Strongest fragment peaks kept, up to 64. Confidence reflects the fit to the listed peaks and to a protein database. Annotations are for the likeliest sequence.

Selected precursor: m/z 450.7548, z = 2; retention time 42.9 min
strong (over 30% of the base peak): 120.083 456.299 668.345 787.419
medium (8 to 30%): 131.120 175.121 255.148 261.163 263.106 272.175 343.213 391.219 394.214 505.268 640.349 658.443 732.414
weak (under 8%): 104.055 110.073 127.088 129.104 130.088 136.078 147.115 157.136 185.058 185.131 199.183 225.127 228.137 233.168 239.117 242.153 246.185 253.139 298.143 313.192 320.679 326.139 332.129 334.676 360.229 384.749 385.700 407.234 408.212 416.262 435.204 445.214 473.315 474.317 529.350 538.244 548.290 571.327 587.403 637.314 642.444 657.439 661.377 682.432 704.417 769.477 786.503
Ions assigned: 120.083 immonium F, 157.136 int. IA-CO, 175.121 y1, 185.058 int. S[-18.0106]D, 185.131 int. IA, 233.168 a2, 255.148 y2-NH3, 261.163 b2, 272.175 y2, 298.143 int. S[-18.0106]DI, 320.679 y6^2, 332.129 int. FS[-18.0106]D, 343.213 y3, 385.700 y7-NH3^2, 394.214 y7^2, 445.214 b4, 456.299 y4, 571.327 y5, 640.349 y6, 787.419 y7
Ranking:
- LFS[-18.0106]DIAPR - very likely, 85%
- another sequence or form - long shot, 15%
Theoretical neutral mass: 899.4865 Da
Share of listed intensity explained: 53%
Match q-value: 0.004
From protein: Large ribosomal subunit protein bL17 (rplQ, A0AAW9KBA1)
Protein's organism: Carnobacterium maltaromaticum
Neutral mass: 899.495 Da

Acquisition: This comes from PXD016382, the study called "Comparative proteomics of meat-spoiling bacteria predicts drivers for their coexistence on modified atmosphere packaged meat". The sample: material: bacterial cells; medium: meat simulation medium; time: exponential growth phase. Peptides were produced with trypsin as the protease. Mass spectrometer: Q Exactive HF-X. Fragmentation method: HCD.